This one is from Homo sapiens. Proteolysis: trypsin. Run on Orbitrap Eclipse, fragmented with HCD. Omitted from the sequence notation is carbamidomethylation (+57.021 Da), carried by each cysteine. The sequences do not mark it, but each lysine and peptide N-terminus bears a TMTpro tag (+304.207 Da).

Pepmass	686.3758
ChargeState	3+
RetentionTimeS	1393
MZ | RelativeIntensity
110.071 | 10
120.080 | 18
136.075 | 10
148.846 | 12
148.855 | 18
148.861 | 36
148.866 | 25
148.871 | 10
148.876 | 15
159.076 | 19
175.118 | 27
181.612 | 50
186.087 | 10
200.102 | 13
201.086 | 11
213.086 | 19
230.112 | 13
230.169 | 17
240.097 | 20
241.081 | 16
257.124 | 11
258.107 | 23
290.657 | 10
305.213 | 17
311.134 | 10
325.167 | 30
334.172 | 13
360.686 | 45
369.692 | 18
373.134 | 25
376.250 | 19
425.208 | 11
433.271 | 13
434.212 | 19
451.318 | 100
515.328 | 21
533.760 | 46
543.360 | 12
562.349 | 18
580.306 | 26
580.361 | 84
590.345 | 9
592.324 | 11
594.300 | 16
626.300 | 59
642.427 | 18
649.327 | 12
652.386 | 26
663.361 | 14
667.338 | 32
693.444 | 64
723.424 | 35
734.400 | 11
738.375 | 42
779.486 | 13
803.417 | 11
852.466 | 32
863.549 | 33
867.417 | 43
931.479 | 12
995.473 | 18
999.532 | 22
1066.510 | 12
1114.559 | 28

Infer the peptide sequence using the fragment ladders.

Precursor neutral mass is 2056.106 Da (m/z 686.3758, charge state 3+).

y ions read from the C-terminal end; the starting point is water plus a proton (19.018):
y1 451.318: +432.300 = K(+304.21)
y2 580.361: +129.043 = E
y3 693.444: +113.083 = L/I
y5 863.549: +170.105 = possibly A + V, or G + L/I
Between the last y ion and the whole peptide (MH+): 1193.56 = an unassigned stretch

From the N-terminus, the b series, with one proton (1.007) as its origin:
b1 376.250: +375.243 = A with the terminal +304.21
b2 433.271: +57.021 = G
b3 580.306: +147.035 = M(+15.99)
b4 667.338: +87.032 = S
b5 738.375: +71.037 = A
b6 867.417: +129.042 = E
b7 995.473: +128.056 = Q
b8 1066.510: +71.037 = A

Between the cleavages of b 1066.510 and y 863.549, by the precursor mass: 128.06 = Q

Together the steps give AGM[Oxidation]SAEQAQ{170.105}LEK, with each open stretch written as its mass. L stands for leucine or isoleucine, which have the same mass.

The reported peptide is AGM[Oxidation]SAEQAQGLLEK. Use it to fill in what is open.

Gap 170.105 -> GL (170.106)
Whole peptide: calculated 2056.112 Da, measured 2056.106.

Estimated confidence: high
Assignments: 451.318 is y1, 580.361 is y2, 693.444 is y3, 863.549 is y5, 376.250 is b1, 433.271 is b2, 580.306 is b3, 667.338 is b4, 738.375 is b5, 867.417 is b6, 995.473 is b7, 1066.510 is b8, 562.349 is y2-H2O, 649.327 is b4-H2O, 803.417 is b6-CH4SO, 931.479 is b7-CH4SO, 257.124 is internal-AQG, 305.213 is tag ion